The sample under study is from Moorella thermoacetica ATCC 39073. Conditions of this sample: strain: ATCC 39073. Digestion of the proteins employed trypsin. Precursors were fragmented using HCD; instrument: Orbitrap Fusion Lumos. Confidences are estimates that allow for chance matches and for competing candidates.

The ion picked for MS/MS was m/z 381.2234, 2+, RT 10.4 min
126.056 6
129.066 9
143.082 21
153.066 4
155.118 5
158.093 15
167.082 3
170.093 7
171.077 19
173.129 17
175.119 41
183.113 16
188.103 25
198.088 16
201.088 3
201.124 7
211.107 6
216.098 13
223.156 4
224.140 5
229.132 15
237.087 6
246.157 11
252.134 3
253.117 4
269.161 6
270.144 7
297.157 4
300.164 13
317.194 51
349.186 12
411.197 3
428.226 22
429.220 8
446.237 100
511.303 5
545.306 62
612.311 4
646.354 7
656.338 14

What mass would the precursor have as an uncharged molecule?
In daltons, 760.432, from (m/z − 1.00728) × 2.

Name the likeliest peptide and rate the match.
HLPPAAR
ID confidence: high, 95%

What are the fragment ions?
{"y1-17": 158.093, "y1": 175.119, "a2": 223.156, "y2-17": 229.132, "y2": 246.157, "y3-17": 300.164, "y3": 317.194, "y5": 511.303}

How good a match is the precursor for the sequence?
The expected m/z is 381.2245, making the error -2.8 ppm.

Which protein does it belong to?
dTTP/UTP pyrophosphatase (Moth_0535, Q2RL24), residues 38 to 44 (shared; other genes: 1).